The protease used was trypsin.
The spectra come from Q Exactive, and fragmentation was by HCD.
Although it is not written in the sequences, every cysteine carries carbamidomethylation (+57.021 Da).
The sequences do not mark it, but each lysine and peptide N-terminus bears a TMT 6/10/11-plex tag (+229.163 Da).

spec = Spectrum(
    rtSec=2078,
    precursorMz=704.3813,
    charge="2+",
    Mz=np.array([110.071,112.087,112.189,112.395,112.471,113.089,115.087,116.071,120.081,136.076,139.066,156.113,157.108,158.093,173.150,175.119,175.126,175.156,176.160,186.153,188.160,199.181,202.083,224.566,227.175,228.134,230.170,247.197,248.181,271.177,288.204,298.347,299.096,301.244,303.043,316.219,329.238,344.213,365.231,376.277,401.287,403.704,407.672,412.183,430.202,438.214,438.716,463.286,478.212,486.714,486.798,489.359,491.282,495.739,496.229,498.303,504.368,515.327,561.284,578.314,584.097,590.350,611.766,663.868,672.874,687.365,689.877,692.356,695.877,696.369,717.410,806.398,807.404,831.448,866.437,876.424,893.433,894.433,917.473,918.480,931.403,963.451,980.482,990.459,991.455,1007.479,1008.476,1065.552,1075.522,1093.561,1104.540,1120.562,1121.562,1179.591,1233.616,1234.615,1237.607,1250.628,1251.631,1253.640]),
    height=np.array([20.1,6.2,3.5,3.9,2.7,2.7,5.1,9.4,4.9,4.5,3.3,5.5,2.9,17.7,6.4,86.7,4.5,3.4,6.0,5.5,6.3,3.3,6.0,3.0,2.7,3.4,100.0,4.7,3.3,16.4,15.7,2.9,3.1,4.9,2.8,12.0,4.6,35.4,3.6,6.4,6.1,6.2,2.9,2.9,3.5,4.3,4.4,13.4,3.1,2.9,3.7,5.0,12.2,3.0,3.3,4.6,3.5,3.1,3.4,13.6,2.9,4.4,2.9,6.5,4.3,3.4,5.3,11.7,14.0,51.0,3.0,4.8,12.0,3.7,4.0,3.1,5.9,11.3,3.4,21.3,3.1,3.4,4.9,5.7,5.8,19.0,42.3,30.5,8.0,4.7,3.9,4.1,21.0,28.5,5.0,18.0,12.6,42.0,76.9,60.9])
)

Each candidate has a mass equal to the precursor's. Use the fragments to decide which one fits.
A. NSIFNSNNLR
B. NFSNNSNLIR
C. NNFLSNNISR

Option B: NFSNNSNLIR.

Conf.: secure
Assigned peaks: y1+ = 175.119 | y2+ = 288.204 | y3+ = 401.287 | y4+ = 515.327 | y8+ = 917.473 | b1+ = 344.213 | b2+ = 491.282 | b3+ = 578.314 | b4+ = 692.356 | b5+ = 806.398 | b6+ = 893.433 | b7+ = 1007.479 | b8+ = 1120.562 | y1-H2O+ = 157.108 | y1-NH3+ = 158.093 | y2-NH3+ = 271.177 | y4-NH3+ = 498.303 | b3-NH3+ = 561.284 | b7-NH3+ = 990.459 | a1+ = 316.219 | a2+ = 463.286 | imm R-NH3 = 112.087 | imm F = 120.081 | whole tag = 230.170 | b7-NH3+ 13C = 991.455